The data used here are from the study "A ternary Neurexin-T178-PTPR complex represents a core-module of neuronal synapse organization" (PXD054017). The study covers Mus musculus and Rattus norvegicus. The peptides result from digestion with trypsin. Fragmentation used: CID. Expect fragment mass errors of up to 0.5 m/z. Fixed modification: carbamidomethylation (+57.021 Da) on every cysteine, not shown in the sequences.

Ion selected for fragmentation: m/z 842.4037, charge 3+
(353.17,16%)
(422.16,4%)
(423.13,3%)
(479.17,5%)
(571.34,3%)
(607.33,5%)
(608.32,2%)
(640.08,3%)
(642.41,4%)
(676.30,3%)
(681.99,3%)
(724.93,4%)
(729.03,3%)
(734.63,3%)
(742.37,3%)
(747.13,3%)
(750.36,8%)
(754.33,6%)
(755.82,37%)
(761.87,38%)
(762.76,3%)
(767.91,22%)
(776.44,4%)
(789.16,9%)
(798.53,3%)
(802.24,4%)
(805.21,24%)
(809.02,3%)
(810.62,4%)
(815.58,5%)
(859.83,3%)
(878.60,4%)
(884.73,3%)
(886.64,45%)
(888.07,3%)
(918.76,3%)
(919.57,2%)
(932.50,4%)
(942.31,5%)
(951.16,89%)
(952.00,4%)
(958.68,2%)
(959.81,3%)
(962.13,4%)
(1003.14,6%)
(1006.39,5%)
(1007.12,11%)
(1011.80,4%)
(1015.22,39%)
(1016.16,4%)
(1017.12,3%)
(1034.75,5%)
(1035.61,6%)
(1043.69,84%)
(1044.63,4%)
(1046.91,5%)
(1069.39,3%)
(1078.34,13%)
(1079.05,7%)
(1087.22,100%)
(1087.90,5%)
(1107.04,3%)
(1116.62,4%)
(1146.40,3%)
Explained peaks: 571.34 -> y5; 932.50 -> y8; 1116.62 -> y10; 681.99 -> y12^2; 755.82 -> y13^2; 805.21 -> y14^2; 886.64 -> y15^2; 951.16 -> y16^2; 1015.22 -> y17^2; 1043.69 -> y18^2; 1087.22 -> y19^2; 767.91 -> y20^3; 353.17 -> b3; 754.33 -> b7; 761.87 -> b13^2; 422.16 -> b4-18; 1078.34 -> y19-18^2 or y19-17^2
Putative IDs:
1. [Gln->pyro-Glu]-QLQSGQEYVFFVLAVM[Oxidation]DHAESK (prob. 0.99)
Modified residues: cyclisation to pyroglutamate on the N-terminus and oxidation on M16 | Precursor mass error: -2.0 ppm | Share of listed intensity explained: 73% | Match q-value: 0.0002